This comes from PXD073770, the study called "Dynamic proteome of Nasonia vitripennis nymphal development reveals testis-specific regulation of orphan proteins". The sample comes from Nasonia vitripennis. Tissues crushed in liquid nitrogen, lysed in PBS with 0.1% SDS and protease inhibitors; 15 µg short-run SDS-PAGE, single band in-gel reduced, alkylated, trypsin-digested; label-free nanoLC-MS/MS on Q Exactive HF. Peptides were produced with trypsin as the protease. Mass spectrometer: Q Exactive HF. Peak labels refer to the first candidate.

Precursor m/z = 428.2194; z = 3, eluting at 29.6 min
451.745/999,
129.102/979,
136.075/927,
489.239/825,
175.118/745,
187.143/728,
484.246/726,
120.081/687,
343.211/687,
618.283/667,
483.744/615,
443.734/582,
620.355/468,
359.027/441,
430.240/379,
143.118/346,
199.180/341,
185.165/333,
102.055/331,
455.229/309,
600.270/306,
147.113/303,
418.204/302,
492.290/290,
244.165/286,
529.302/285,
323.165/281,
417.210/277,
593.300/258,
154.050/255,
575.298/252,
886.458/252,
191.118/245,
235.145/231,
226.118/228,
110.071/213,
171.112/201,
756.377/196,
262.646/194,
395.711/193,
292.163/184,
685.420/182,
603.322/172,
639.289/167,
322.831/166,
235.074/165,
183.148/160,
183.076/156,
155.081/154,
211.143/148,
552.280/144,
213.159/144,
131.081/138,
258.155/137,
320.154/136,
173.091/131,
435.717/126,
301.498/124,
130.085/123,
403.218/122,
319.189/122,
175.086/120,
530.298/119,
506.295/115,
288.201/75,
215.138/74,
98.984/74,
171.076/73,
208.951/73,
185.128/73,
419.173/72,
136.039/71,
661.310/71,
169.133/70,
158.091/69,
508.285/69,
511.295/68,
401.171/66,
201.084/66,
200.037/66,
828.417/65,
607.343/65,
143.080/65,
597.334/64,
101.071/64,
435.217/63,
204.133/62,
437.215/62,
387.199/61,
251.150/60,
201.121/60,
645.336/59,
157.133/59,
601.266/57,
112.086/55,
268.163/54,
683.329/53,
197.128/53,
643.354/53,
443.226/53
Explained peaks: 175.12 [y1 +R] | 418.20 [y3 +NE] | 489.24 [y4 +A] | 618.28 [y5 +E] | 828.42 [y7 +PL] | 292.16 [b2 +YK] | 455.23 [b3 +Y] | 552.28 [b4 +P] | 158.09 [y1-NH3] | 600.27 [y5-H2O] | 437.22 [b3-H2O] | 102.06 [imm(E)] | 112.09 [imm(R-NH3)] | 136.08 [imm(Y)]
Leading candidate: YKYPLEANER
Conf.: secure
Also possible: none
PTMs: none | Precursor mass error: +0.8 ppm | Share of listed intensity explained: 22% | Cleavages seen: 7 of 9 | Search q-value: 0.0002 | Protein match: (S)-3-amino-2-methylpropionate transaminase (A0A7M7LMN5) | Protein positions: 242-251 | Precursor neutral mass: 1281.636 Da | Residues whose order the peaks leave open: Y1-K2, N8-E9